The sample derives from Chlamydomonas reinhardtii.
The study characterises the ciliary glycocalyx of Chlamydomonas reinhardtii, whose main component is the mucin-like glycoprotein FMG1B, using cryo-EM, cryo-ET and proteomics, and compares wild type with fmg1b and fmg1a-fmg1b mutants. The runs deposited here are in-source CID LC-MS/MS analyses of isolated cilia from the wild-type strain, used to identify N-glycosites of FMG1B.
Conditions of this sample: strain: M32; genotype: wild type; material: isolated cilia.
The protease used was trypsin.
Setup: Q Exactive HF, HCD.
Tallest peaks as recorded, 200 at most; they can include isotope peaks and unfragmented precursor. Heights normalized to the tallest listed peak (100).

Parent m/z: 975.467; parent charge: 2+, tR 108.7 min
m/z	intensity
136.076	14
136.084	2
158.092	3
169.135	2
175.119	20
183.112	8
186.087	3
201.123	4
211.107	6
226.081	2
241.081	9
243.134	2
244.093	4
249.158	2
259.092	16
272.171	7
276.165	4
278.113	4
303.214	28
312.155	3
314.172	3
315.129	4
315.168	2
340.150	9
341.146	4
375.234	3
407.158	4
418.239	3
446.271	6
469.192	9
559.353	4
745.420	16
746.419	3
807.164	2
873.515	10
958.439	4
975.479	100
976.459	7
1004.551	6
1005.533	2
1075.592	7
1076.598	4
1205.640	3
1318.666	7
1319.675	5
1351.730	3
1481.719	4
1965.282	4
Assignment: [Gln->pyro-Glu]-QVEEYNEAMKGEIAVTR (99%)
Chemical formula: C83H132N22O30S; Theoretical neutral mass: 1948.9200 Da; Explained intensity: 53%; Cleavages seen: 13 of 16; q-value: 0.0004
Ions assigned: 175.119 = y1, 276.165 = y2, 375.234 = y3, 446.271 = y4, 559.353 = y5, 745.420 = y7, 873.515 = y8, 1004.551 = y9, 1075.592 = y10, 1318.666 = y12, 1481.719 = y13, 211.107 = b2, 340.150 = b3, 469.192 = b4, 158.092 = y1-NH3, 183.112 = a2, 312.155 = a3, 201.123 = VT internal, 226.081 = NE-H2O internal, 241.081 = EE-H2O internal, 243.134 = EI internal, 244.093 = NE internal, 259.092 = EE internal, 278.113 = YN internal, 314.172 = EIA internal, 315.129 = NEA internal, 315.168 = KGE internal, 407.158 = EYN internal, 136.076 = imm(Y), 746.419 = y7 M+1, 1076.598 = y10 M+1, 1319.675 = y12 M+1